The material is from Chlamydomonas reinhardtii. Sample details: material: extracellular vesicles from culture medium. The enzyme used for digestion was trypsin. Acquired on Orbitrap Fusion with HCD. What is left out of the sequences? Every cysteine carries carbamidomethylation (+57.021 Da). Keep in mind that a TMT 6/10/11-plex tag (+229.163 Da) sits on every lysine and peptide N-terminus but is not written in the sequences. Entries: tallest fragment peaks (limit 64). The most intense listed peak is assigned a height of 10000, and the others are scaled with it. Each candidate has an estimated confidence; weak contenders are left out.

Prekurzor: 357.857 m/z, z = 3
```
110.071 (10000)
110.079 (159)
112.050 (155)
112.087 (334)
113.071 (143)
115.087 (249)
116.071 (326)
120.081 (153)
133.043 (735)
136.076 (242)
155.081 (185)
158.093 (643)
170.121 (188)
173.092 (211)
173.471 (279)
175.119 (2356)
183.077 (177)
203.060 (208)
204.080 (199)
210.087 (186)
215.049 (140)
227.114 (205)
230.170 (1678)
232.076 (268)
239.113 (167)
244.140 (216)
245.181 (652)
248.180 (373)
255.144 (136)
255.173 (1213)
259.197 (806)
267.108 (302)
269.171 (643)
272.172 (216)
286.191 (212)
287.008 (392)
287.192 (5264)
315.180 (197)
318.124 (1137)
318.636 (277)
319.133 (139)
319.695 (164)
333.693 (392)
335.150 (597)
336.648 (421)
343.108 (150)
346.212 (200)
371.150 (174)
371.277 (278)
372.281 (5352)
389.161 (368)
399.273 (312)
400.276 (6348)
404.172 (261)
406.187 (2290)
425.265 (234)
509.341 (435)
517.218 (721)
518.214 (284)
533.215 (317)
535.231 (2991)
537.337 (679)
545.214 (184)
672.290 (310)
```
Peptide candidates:
* GLHEACR - 0.99
PTMs: only the fixed ones
Explained intensity: 82%
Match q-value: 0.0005
From protein: 40S ribosomal protein S12 (CHLRE_04g214503v5, A8J9T0)
Observed mass: 1070.549 Da
Fragment annotation: 175.119: y1, 335.150: y2, 406.187: y3, 535.231: y4, 672.290: y5, 336.648: y5^2, 287.192: b1, 400.276: b2, 537.337: b3, 269.171: b3^2, 333.693: b4^2, 158.093: y1-NH3, 318.124: y2-NH3, 389.161: y3-NH3, 517.218: y4-H2O, 259.197: a1, 372.281: a2, 509.341: a3, 204.080: internal AC-CO, 232.076: internal AC, 239.113: internal HE-CO, 267.108: internal HE, 110.071: H immonium, 112.087: R-NH3 immonium, 133.043: C(cam) immonium, 230.170: tag ion